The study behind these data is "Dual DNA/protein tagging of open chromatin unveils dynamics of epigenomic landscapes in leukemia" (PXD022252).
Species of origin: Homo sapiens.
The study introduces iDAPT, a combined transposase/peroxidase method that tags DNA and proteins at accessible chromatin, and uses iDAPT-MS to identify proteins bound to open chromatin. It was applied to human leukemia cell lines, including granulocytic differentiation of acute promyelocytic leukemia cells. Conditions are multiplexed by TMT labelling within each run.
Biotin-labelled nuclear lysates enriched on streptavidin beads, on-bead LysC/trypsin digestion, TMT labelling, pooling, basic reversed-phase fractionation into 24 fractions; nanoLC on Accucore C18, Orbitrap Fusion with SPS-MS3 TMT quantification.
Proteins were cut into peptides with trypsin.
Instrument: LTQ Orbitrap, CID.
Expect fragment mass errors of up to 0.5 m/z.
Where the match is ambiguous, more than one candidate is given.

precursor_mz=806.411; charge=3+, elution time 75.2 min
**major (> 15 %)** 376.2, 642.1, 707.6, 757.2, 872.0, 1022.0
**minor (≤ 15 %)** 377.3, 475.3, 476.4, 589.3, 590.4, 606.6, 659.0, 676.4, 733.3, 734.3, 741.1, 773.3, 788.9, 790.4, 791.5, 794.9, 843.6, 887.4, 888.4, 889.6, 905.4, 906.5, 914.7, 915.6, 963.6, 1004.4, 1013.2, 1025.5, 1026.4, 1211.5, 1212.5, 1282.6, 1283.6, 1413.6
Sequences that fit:
1) [TMT6plex]-PFSEYTAWAMVDGGSNVK[TMT6plex]: secure
Modifications: a TMT 6/10/11-plex tag on the N-terminus and a TMT 6/10/11-plex tag on K18
Calculated mass: 2416.2139 Da
Explained intensity: 82%
Bonds covered: 11 of 17
Residues whose order the peaks leave open: P1-A7
Peak identities:
* 1022.0 = b17^2+
* 642.1 = b9^2+
* 757.2 = b11^2+
* 376.2 = y1
* 707.6 = b10^2+
* 475.3 = y2
* 790.4 = y6
* 589.3 = y3
* 905.4 = y7
* 1025.5 = b7
* 676.4 = y4
* 733.3 = y5
* 906.5 = y7 M+1
* 1211.5 = b8
* 791.5 = y6 M+1
* 1282.6 = b9
* 1212.5 = b8 M+1
* 377.3 = y1 M+1
* 1026.4 = b7 M+1
* 1283.6 = b9 M+1
* 476.4 = y2 M+1
* 590.4 = y3 M+1
* 887.4 = y7-H2O
* 1004.4 = y8
* 1413.6 = b10
* 734.3 = y5 M+1